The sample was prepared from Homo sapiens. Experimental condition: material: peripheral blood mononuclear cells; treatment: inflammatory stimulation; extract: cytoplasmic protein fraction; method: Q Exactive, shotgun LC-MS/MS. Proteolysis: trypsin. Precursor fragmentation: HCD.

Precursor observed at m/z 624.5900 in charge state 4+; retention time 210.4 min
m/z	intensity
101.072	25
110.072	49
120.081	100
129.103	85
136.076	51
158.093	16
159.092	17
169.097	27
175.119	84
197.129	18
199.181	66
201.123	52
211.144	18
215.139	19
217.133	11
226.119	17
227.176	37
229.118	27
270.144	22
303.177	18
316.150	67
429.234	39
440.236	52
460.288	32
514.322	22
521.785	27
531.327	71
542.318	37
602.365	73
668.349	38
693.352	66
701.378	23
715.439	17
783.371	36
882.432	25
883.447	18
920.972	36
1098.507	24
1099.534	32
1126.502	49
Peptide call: ILSDLLPFC(+57.02)RPGPEGQLAATALR 90%
Elemental formula: C111H183N31O32S | Monoisotopic mass: 2494.3366 Da | Error: -2.3 ppm | Explained intensity: 52% | Cleavages seen: 8 of 22 | Protein's organism: Homo sapiens | Observed mass: 2494.331 Da | Stretches of unproven order: S3-D4, P7-L17, T20-L22
Identified fragments: 101.072 [Q immonium]; 120.081 [F immonium]; 158.093 [y1-NH3]; 175.119 [y1]; 199.181 [a2]; 201.123 [internal LS]; 211.144 [internal LP]; 227.176 [b2]; 229.118 [internal DL]; 316.150 [internal LSD]; 429.234 [b4]; 460.288 [y4]; 514.322 [a5]; 531.327 [y5]; 542.318 [b5]; 602.365 [y6]; 920.972 [y17++]